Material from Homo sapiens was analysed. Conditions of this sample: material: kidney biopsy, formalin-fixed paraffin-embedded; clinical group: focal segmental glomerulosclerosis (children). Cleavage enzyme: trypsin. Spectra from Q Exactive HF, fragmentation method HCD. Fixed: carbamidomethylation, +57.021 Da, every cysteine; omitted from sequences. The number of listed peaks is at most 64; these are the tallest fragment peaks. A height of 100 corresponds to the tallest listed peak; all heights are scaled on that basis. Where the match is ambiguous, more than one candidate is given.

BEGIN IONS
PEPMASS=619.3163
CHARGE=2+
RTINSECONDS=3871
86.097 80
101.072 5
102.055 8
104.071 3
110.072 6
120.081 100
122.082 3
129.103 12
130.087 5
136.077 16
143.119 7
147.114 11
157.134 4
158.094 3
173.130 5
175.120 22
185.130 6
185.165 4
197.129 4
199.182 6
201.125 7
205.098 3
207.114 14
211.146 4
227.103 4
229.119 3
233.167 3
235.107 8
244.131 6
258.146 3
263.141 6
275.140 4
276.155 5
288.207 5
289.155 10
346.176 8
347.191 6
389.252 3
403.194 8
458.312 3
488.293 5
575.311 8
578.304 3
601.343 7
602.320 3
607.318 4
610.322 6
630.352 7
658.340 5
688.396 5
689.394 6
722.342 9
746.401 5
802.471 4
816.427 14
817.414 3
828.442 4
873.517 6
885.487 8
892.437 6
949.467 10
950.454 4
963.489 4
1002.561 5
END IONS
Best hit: (+27.99)-IFGGLDM(+15.99)LAEK [very likely]
Modifications: formylation on the N-terminus and oxidation on M7; Monoisotopic mass: 1236.6060 Da; Mass error: +9.7 ppm; Intensity explained: 57%; Bonds covered: 8 of 10; From protein: Acidic leucine-rich nuclear phosphoprotein 32 family member B (ANP32B, Q92688); Protein positions: 76-86; Species: Homo sapiens; Residues the ladder does not order: I1-F2, M7-L8
Ion assignments: 86.10 immonium L/I, 102.06 immonium E, 120.08 immonium F, 129.10 y1-H2O, 130.09 y1-NH3, 147.11 y1, 157.13 internal LA-CO, 185.13 internal LA, 201.13 internal LD-CO, 205.10 internal FG, 229.12 internal LD, 258.15 y2-H2O, 276.16 y2, 289.16 b2, 346.18 b3, 347.19 y3, 403.19 b4, 607.32 y5, 658.34 y6-CH4SO, 722.34 y6, 817.41 y7-H2O, 828.44 y8-CH4SO, 892.44 y8, 949.47 y9